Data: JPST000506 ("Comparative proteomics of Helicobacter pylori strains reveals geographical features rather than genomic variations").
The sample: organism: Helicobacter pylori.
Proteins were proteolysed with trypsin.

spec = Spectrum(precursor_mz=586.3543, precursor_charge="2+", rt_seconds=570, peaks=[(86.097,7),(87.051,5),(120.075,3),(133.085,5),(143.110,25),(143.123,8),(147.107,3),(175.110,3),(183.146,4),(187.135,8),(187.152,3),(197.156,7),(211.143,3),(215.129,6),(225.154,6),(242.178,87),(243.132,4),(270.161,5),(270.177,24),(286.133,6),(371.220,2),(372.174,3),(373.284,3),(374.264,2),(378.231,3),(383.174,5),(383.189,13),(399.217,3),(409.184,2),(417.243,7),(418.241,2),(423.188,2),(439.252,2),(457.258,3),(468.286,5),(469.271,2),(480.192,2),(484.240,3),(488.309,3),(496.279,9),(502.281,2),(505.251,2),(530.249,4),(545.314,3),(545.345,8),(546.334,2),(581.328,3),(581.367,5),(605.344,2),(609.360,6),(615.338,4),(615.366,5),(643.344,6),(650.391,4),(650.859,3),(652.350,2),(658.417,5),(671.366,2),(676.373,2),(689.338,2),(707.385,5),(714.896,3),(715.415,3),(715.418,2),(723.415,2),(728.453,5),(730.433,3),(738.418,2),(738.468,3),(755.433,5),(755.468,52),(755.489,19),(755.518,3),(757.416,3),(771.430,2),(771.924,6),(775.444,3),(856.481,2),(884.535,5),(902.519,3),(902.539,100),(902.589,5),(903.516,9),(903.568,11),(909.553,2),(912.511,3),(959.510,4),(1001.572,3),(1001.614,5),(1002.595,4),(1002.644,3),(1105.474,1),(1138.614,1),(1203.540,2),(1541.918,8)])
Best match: (+57.02)-LVFPLGDLLK, probability 0.80 or other, probability 0.20
Measured neutral mass: 1170.694 Da
Ions assigned: Imm-L/I (86.097), b2 (270.177), y3 (373.284), y7++ (378.231), b3 (417.243), y4 (488.309), int(PLGDL) (496.279), int(PLGDLL) (609.360), y6 (658.417), y7 (755.468), y8-H2O (884.535), y8 (902.539), b8 (912.511), y9 (1001.614)